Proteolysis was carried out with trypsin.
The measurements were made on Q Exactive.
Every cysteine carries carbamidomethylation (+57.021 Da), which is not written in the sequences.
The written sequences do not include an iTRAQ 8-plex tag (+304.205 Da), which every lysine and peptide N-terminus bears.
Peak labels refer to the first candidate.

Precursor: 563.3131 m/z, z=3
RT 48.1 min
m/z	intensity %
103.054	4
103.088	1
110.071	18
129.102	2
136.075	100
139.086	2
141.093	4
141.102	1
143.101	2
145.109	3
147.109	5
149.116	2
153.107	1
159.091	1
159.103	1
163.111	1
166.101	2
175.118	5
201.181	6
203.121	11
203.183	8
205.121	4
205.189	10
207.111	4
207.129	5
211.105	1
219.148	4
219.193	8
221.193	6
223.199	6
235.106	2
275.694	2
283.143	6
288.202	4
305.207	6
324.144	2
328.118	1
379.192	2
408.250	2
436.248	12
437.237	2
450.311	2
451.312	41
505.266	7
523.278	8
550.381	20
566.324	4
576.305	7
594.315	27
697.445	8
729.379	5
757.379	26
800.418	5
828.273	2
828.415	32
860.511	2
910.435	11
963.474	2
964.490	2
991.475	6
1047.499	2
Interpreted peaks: 451.312 = y1 +K | 550.381 = y2 +V | 275.694 = y2 2+ | 697.445 = y3 +F | 860.511 = y4 +Y | 436.248 = b1 +M | 523.278 = b2 +S | 594.315 = b3 +A | 757.379 = b4 +Y | 828.415 = b5 +A | 991.475 = b6 +Y | 505.266 = b2-H2O | 576.305 = b3-H2O | 408.250 = a1 | 566.324 = a3 | 729.379 = a4 | 800.418 = a5 | 207.111 = int. AY-CO | 235.106 = int. AY | 136.075 = Imm-Y | 305.207 = tag ion
Top candidate: MSAYAYFVK [high]
Elemental formula: C66[13C]14H122N16[15N]2O19S; Calculated monoisotopic mass: 1686.9265 Da; Cleavages seen: 8 of 8; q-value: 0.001; Taxon: Ctenopharyngodon idella; Observed mass: 1686.917 Da; Order taken from the database: none